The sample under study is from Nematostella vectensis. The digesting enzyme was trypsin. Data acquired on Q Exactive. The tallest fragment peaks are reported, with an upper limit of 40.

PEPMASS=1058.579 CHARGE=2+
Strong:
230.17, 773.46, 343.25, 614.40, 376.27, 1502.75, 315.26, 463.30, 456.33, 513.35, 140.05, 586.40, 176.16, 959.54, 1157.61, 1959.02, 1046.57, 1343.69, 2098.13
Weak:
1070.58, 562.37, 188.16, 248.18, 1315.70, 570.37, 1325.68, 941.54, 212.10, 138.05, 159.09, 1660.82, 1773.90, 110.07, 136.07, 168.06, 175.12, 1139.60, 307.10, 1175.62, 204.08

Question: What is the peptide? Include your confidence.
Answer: [+229.1629]-ILGTPTEESWPNVSK[+229.1629]
Probability: 0.99

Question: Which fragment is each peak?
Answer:
ion	m/z
y1	376.27
y2	463.30
y3	562.37
y5	773.46
y6	959.54
y7	1046.57
y8	1175.62
y11	1502.75
y13	1660.82
y14	1773.90
b1	343.25
b2	456.33
b3	513.35
b4	614.40
b7	941.54
b8	1070.58
b9	1157.61
b10	1343.69
b9-H2O	1139.60
b10-H2O	1325.68
a1	315.26
a4	586.40
a10	1315.70
int PN	212.10
Imm-W	159.09
tag ion	230.17

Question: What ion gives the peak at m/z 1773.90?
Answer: At m/z 1773.90 the ion is y14, which denotes the last 14 residues (LGTPTEESWPNVSK), charge 1+.

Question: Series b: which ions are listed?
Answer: b1, b2, b3, b4, b7, b8, b9 and b10.